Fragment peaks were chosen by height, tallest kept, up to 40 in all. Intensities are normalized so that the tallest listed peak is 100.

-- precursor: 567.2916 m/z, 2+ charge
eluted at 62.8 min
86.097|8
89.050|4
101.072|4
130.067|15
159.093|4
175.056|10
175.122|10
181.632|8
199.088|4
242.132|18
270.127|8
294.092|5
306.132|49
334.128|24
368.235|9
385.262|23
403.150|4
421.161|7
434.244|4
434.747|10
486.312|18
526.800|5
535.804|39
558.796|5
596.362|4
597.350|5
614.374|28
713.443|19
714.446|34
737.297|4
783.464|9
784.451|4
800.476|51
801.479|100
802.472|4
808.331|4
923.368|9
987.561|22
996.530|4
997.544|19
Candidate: M[Oxidation]WSVQTPLR
Probability: 99%
Chemical formula: C50H80N14O14S; Precursor error: -1.1 ppm; Explained intensity: 45%; Observed mass: 1132.569 Da
Annotated peaks:
86.097|8 imm. L/I
89.050|4 ?
101.072|4 imm. Q
130.067|15 ?
159.093|4 imm. W
175.056|10 ?
175.122|10 y1
181.632|8 ?
199.088|4 ?
242.132|18 ?
270.127|8 b2-CH4SO
294.092|5 ?
306.132|49 a2
334.128|24 b2
368.235|9 y3-NH3
385.262|23 y3
403.150|4 b3-H2O
421.161|7 b3
434.244|4 ?
434.747|10 ?
486.312|18 y4
526.800|5 ?
535.804|39 ?
558.796|5 ?
596.362|4 y5-H2O
597.350|5 y5-NH3
614.374|28 y5
713.443|19 y6
714.446|34 ?
737.297|4 ?
783.464|9 ?
784.451|4 ?
800.476|51 y7
801.479|100 ?
802.472|4 ?
808.331|4 ?
923.368|9 ?
987.561|22 ?
996.530|4 ?
997.544|19 ?

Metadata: The sample is from Arabidopsis thaliana. Experimental condition: genotype: DCS3 overexpression (HA tag); treatment: immunoprecipitation bait DCS3 (HA tag). Digestion was done with trypsin. Tandem mass spectra were obtained on Orbitrap Fusion by means of HCD fragmentation.